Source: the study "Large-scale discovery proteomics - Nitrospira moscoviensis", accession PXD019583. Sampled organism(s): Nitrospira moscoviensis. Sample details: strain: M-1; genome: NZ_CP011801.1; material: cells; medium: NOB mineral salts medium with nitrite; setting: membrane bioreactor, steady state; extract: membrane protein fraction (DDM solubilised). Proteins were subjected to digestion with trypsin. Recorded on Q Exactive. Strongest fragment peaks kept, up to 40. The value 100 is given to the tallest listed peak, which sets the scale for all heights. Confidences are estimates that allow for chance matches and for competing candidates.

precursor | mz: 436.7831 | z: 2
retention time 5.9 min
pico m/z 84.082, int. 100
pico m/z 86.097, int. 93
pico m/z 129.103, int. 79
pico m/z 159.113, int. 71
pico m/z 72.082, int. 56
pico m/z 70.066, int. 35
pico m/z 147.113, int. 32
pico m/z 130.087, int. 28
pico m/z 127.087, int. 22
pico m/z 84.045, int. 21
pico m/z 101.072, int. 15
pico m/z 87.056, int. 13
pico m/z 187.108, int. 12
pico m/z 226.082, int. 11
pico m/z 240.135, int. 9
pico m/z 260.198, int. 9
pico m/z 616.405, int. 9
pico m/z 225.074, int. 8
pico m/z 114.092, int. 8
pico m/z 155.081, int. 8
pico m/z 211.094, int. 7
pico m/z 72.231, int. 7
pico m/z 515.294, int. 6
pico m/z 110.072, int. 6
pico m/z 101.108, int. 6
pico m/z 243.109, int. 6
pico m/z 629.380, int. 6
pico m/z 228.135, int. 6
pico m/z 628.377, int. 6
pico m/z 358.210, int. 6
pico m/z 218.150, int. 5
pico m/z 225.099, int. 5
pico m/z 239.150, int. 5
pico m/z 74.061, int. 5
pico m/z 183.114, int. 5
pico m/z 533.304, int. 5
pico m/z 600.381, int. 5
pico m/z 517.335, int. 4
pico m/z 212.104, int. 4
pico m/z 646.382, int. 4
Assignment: KQVGSILK [confident, 98%]
Calculated mass: 871.5491 Da | Precursor mass error: +2.9 ppm | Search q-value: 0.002 | Protein match: Putative Outer membrane protein, OmpA/MotB family (NITMOv2_0198, A0A0K2G6R5) | Peptide ends: one end was not made by the enzyme | Order not shown by the fragments: K1-Q2, G4-I6
Ions assigned: imm(V) 72.082; imm(Q-NH3) 84.045; imm(K-NH3) 84.082; imm(L/I) 86.097; imm(Q) 101.072; a1 101.108; y1-H2O 129.103; y1-NH3 130.087; y1 147.113; b2-H2O 239.150; b2-NH3 240.135; y2 260.198; y5 517.335; y6 616.405